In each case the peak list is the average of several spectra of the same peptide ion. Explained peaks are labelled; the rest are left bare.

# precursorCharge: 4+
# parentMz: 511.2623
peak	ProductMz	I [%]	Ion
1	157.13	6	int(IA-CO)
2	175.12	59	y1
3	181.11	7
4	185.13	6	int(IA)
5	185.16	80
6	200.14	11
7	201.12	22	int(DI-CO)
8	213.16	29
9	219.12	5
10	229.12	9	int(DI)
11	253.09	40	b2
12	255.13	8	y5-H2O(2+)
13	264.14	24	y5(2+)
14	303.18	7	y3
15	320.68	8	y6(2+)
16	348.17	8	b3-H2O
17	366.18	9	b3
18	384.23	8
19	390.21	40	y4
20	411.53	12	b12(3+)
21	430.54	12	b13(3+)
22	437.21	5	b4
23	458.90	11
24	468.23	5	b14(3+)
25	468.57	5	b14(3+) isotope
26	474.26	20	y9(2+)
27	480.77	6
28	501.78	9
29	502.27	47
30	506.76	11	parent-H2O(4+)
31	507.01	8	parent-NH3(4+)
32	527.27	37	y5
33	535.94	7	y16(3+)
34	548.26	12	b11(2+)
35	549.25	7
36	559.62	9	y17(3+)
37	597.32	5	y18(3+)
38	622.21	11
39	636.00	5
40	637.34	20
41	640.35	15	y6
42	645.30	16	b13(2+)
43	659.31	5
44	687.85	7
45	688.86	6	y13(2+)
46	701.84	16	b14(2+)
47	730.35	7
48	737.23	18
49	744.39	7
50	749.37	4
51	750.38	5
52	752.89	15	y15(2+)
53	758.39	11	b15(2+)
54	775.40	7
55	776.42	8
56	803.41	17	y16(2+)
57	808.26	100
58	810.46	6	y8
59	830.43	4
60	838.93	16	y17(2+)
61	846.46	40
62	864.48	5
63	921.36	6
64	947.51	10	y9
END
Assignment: HDIATGATGRN(deam)HGLLHSGAR
Match confidence: 99%
Other contenders: -
PTMs: deamidation on N11
Formula: C84H136N32O28
Theoretical neutral mass: 2041.0202 Da
Source protein: Anaerobic glycerol-3-phosphate dehydrogenase subunit A (glpA, P0A9C0)
Residues: 40-59
Organism: Escherichia coli

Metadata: Species of origin: Escherichia coli. MS2 fragmentation method: HCD.